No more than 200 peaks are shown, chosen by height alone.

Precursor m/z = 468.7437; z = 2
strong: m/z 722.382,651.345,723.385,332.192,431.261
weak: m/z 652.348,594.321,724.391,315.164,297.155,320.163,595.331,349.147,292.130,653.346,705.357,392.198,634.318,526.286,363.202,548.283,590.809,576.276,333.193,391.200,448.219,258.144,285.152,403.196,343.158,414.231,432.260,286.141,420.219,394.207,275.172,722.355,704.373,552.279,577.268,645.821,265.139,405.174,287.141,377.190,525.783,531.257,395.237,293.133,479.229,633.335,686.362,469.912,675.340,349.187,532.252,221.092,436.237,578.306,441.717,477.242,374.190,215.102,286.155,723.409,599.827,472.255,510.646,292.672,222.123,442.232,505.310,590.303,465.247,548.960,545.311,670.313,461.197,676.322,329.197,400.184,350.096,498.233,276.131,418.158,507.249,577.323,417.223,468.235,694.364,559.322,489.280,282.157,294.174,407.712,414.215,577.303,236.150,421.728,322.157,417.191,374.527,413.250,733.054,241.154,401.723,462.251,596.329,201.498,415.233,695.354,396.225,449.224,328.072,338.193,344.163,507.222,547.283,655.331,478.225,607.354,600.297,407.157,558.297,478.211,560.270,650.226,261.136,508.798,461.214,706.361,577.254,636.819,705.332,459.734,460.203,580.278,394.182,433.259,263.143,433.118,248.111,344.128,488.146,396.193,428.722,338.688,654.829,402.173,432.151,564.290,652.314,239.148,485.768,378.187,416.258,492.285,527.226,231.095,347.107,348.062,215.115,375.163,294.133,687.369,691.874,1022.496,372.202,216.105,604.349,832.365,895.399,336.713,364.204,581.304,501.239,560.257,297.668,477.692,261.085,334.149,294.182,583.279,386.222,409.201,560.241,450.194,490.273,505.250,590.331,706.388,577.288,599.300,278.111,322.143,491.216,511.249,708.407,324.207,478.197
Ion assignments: 215.102 = b2, 221.092 = internal GY, 258.144 = a3, 275.172 = y2, 286.141 = b3, 292.130 = internal AGY, 293.133 = internal AGY isotope, 297.668 = y5 2+, 315.164 = y3-NH3, 320.163 = internal GYV, 332.192 = y3, 333.193 = y3 isotope, 343.158 = b4, 344.163 = b4 isotope, 391.200 = internal VAGY, 413.250 = y4-H2O, 414.231 = y4-NH3, 415.233 = y4-NH3 isotope, 431.261 = y4, 448.219 = internal YVGQ, 449.224 = internal YVGQ isotope, 459.734 = precursor-H2O 2+, 577.303 = y5-NH3, 594.321 = y5, 634.318 = y6-NH3, 651.345 = y6, 652.348 = y6 isotope, 653.346 = y6 2nd isotope, 705.357 = y7-NH3, 706.361 = y7-NH3 isotope, 722.382 = y7, 723.385 = y7 isotope, 724.391 = y7 2nd isotope
Rank 1: DVAGYVGQK (0.99)
Modified residues: none; Calculated mass: 935.4712 Da; Matched intensity: 59%; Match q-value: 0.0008; Measured neutral mass: 935.473 Da; Termini: one end was not made by the enzyme; Order not shown by the fragments: D1-V2, Q8-K9

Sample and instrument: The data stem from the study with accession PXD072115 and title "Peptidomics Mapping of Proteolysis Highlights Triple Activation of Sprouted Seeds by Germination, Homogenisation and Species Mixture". The study examines how germination, homogenisation of sprouts and co-incubation of homogenates from different species enhance proteolysis of seed proteins. Peptides released from chickpea, lentil, mung bean and broccoli were profiled in soaked seeds, sprouted seeds, and homogenised sprouts incubated alone or mixed with other species. Instrument = timsTOF Pro.